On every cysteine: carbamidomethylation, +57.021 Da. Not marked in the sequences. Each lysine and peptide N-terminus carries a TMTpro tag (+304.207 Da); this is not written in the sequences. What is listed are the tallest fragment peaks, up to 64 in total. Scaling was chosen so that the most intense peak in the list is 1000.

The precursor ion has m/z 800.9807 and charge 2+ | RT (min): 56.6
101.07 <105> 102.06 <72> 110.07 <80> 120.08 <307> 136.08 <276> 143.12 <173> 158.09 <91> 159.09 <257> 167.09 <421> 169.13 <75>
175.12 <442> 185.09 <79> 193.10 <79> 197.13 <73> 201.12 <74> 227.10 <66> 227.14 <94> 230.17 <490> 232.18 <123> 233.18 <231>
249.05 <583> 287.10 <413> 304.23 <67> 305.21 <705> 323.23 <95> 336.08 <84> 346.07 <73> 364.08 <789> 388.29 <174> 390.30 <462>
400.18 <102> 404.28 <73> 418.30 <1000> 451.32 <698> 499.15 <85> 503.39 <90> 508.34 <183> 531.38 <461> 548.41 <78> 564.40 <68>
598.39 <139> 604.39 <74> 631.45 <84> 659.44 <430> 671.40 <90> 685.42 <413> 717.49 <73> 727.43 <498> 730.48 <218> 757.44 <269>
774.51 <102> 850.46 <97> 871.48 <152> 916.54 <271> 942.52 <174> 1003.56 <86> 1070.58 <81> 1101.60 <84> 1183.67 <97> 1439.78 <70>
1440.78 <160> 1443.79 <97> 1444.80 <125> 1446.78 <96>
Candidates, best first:
* LLQAADSFK: 99%
Modifications: only the fixed ones
Formula: C61[13C]14H123N13[15N]4O20
Monoisotopic mass: 1599.9481 Da
Mass error: -0.8 ppm
Organism: Homo sapiens
Neutral mass: 1599.947 Da
Order not shown by the fragments: A5-D6
Fragment assignments: {"immonium Q": 101.07, "immonium F": 120.08, "whole tag": 305.21, "a1": 390.30, "b1": 418.30, "y1": 451.32, "a2": 503.39, "b2": 531.38, "y2": 598.39, "a3": 631.45, "b3": 659.44, "y3": 685.42, "b4": 730.48, "y5": 871.48, "b6": 916.54, "y6": 942.52, "y7": 1070.58, "y8": 1183.67}

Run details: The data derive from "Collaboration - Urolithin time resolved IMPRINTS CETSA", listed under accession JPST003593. Species: Homo sapiens. Recorded for this sample: strain: HEK293; material: cells; fraction: 18. The sample was digested using trypsin. Spectra were recorded on Q Exactive using HCD fragmentation.